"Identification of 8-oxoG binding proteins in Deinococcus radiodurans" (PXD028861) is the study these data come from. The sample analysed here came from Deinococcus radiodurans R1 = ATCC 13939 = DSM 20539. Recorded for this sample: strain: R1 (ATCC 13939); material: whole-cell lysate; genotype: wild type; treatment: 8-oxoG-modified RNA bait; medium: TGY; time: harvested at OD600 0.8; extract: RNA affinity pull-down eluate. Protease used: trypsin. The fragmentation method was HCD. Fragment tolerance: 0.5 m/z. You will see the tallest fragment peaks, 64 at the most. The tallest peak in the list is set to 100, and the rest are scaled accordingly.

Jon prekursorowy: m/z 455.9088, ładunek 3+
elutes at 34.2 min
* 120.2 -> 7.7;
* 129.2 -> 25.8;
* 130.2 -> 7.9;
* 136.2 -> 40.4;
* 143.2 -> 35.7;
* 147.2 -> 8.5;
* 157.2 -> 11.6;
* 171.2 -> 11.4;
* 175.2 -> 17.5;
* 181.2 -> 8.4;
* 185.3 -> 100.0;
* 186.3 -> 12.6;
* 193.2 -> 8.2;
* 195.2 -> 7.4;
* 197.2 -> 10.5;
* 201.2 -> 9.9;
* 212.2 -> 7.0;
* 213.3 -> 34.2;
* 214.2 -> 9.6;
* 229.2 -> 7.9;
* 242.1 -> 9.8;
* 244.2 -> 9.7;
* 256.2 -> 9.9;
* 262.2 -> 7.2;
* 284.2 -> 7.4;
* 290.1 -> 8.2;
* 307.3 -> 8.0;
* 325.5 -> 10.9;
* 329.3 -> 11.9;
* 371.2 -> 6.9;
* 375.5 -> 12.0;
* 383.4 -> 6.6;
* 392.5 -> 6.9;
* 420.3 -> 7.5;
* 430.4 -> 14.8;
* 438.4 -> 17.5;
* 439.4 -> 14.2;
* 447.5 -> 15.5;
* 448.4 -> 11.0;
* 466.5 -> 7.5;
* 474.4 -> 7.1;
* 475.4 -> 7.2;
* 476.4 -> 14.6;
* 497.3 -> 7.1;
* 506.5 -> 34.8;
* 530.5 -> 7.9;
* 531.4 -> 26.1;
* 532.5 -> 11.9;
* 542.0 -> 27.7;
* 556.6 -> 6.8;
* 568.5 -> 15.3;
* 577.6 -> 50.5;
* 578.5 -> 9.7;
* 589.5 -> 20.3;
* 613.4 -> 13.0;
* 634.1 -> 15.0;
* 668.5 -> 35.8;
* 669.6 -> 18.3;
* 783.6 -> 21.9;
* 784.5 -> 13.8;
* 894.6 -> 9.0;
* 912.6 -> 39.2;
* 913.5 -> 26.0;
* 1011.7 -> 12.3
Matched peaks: 175.2 = y1, 329.3 = y3, 430.4 = y4, 531.4 = y5, 668.5 = y6, 783.6 = y7, 392.5 = y7^2+, 262.2 = y7^3+, 912.6 = y8, 1011.7 = y9, 506.5 = y9^2+, 542.0 = y10^2+, 577.6 = y11^2+, 634.1 = y12^2+, 213.3 = b2, 284.2 = b3, 157.2 = y1-H2O, 383.4 = y7-H2O^2+, 497.3 = y9-H2O^2+, 568.5 = y11-H2O^2+, 195.2 = b2-H2O, 185.3 = a2, 532.5 = y5 13C, 669.6 = y6 13C, 784.5 = y7 13C, 913.5 = y8 13C
Match: VLAAVEDHTTGPR
How sure: 0.99
Molecular formula: C58H96N18O20 | Mass error: -0.2 ppm | Matched intensity: 56% | Bond coverage: 11 of 12 | Protein match: bis(5'-nucleosyl)-tetraphosphatase (symmetrical) (DR_2582, Q9RRB2) | Residues whose order the peaks leave open: G11-P12